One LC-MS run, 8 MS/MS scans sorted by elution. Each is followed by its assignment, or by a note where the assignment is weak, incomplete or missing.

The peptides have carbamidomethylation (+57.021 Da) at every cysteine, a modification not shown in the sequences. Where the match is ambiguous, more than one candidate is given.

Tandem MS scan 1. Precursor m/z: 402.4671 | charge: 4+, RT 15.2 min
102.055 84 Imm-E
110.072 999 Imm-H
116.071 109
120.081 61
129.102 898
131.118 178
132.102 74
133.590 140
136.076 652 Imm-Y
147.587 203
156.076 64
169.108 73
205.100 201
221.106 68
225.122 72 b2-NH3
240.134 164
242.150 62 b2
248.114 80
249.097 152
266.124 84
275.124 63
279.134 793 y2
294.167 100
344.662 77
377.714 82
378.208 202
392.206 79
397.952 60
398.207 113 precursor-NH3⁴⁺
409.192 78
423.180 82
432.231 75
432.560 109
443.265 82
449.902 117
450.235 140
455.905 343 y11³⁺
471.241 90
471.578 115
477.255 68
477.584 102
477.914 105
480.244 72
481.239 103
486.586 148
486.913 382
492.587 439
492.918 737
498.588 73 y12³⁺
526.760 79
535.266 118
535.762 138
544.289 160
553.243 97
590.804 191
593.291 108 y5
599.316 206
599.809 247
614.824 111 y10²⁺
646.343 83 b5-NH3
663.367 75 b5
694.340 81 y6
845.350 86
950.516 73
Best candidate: IQHQRIHTGEKPY
Certainty: 50%
Other candidates: LQHQRIHTGEKPY (confidence 50%)
These differ only by I and L, which have the same mass.
Neutral mass: 1605.839 Da

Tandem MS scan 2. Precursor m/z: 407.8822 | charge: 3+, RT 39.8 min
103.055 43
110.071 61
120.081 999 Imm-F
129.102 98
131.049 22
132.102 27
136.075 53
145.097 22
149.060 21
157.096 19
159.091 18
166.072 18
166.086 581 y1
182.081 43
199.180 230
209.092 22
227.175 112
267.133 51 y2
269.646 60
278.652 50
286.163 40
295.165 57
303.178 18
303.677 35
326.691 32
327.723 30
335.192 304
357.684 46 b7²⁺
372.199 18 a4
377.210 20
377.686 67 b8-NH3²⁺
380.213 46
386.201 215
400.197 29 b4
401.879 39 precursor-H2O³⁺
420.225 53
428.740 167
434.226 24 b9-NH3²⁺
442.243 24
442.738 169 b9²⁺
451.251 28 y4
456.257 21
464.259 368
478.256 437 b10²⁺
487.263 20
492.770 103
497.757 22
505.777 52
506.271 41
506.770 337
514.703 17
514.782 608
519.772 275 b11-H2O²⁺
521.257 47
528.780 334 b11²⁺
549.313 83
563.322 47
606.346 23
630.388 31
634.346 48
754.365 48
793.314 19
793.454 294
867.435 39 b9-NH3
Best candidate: AGRDASRGLATF
Certainty: 95%
Modified residues: none | Neutral mass: 1220.625 Da | Residues whose order the peaks leave open: A1-D4, A5-R7

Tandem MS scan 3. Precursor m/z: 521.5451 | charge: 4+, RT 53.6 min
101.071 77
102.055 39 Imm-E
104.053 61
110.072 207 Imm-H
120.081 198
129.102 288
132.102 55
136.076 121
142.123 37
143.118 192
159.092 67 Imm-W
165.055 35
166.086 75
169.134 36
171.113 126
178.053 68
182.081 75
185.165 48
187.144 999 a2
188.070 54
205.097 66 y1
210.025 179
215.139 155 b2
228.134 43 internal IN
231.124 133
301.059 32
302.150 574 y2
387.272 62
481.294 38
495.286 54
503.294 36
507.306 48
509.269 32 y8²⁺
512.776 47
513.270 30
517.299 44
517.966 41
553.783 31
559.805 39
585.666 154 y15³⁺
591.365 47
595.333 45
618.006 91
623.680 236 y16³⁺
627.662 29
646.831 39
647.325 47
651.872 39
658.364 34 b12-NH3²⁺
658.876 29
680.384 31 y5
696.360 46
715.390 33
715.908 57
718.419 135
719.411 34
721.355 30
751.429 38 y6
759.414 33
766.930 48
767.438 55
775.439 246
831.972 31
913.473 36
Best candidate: TINPAKRITAHEALKHPW
Certainty: 90%
Modified residues: none | Protein: Calcium/calmodulin-dependent protein kinase type II subunit beta (CAMK2B, Q13554) | Neutral mass: 2082.151 Da | Residues whose order the peaks leave open: T1-I2, P4-A10, H11-E12, L14-H16

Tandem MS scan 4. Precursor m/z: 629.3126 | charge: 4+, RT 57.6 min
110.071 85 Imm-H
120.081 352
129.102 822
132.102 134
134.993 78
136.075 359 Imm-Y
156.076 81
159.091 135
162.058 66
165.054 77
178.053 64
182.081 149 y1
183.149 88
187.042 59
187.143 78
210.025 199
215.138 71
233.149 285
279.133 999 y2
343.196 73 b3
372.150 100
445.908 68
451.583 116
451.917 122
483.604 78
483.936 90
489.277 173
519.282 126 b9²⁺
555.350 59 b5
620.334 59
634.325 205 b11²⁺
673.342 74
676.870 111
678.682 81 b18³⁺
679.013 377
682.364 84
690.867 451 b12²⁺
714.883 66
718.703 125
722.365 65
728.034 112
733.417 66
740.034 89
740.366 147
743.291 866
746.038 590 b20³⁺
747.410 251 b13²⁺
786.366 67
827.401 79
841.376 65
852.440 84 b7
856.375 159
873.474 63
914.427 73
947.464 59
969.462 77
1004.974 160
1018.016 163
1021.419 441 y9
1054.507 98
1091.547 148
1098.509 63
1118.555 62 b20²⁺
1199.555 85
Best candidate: KVDLVCHGKTEIIPDRDGSDPY
Certainty: 90%
Modified residues: only the fixed ones | Protein: Ethanolamine-phosphate cytidylyltransferase (PCYT2, Q99447) | Neutral mass: 2513.221 Da | Residues whose order the peaks leave open: K1-D3, L4-V5, C6-H7, G8-K9, T10-E11, P14-G18, S19-D20

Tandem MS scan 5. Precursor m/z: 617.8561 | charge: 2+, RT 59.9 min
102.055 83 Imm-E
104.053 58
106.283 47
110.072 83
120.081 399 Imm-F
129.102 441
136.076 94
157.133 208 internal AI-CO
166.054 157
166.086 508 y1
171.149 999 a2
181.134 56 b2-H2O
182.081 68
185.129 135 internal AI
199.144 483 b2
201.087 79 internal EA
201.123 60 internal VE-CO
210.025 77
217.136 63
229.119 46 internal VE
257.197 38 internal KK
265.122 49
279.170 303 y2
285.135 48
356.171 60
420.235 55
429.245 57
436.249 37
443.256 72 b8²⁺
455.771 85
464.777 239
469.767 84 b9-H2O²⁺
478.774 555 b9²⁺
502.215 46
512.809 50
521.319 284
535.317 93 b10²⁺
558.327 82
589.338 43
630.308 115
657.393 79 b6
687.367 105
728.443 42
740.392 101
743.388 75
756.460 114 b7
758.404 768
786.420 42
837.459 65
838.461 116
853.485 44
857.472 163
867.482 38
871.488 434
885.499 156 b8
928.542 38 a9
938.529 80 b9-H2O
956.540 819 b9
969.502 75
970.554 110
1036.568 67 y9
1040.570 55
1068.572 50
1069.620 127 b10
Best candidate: VVKKSDVEAIF
Certainty: 95%
Modified residues: none | Neutral mass: 1233.698 Da | Residues whose order the peaks leave open: K3-D6

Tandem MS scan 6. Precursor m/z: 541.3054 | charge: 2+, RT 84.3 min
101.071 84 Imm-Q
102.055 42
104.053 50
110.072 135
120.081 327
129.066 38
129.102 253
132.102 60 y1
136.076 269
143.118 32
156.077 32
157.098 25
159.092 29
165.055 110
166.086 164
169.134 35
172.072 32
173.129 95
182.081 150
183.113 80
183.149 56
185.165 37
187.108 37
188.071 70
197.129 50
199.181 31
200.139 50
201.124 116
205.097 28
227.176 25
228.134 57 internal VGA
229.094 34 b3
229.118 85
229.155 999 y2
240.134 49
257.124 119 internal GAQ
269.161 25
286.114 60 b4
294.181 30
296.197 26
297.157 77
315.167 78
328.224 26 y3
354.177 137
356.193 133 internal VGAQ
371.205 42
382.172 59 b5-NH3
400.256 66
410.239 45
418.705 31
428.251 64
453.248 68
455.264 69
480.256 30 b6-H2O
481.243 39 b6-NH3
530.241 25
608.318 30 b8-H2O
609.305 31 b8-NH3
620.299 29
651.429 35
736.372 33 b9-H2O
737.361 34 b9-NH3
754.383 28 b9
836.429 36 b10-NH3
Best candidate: GGNGIVGAQVPL
Certainty: 90%
Modified residues: none | Protein: Pyruvate dehydrogenase E1 component subunit alpha, somatic form, mitochondrial (PDHA1, P08559) | Neutral mass: 1080.596 Da | Residues whose order the peaks leave open: G1-N3, I5-Q9

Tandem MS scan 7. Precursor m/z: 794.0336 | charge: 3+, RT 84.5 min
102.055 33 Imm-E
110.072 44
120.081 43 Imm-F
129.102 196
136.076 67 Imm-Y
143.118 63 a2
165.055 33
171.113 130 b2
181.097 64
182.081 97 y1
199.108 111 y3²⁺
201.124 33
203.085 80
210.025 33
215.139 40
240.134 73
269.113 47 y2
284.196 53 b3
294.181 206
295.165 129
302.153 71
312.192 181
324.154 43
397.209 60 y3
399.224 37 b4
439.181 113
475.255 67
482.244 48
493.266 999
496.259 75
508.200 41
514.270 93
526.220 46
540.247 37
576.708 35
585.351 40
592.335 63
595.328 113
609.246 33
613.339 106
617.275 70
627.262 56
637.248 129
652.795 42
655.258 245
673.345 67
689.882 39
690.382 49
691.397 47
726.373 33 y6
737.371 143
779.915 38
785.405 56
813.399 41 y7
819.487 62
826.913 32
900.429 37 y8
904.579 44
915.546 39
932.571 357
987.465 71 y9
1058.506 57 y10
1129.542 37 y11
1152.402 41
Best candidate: VALDFEQEM(+15.99)ATAASSSSLEKSY
Certainty: 99%
Modified residues: oxidation on M9 | Neutral mass: 2379.079 Da | Residues whose order the peaks leave open: V1-A2, F5-T11, S17-E19

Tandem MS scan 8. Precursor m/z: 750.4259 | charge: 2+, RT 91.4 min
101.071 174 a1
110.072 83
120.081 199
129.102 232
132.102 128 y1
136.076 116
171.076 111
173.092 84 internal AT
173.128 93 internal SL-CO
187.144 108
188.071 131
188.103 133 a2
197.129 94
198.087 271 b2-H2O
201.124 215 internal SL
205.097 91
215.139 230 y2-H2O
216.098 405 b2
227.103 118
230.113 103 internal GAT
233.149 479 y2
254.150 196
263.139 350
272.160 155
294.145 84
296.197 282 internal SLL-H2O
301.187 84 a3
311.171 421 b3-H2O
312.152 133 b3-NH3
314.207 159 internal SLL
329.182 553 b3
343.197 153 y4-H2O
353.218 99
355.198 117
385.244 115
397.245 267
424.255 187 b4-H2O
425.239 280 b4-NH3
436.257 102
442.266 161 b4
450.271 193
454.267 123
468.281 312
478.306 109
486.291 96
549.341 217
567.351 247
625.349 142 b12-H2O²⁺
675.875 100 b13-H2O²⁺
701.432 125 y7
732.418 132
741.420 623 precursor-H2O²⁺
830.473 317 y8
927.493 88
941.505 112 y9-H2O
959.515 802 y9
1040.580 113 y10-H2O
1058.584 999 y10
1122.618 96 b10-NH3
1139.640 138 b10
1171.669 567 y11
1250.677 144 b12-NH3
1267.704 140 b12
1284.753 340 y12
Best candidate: QSLLVEERLAGATL
Certainty: 99%
Modified residues: none | Protein: ADP-ribosylation factor-like protein 2 (ARL2, P36404) | Neutral mass: 1498.837 Da | Residues whose order the peaks leave open: Q1-S2, R8-A10, G11-A12

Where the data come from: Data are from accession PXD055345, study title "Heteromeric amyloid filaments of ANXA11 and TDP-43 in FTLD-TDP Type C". Organism: Homo sapiens. Digested with chymotrypsin. The instrument was Q Exactive Plus, and the fragmentation method was HCD.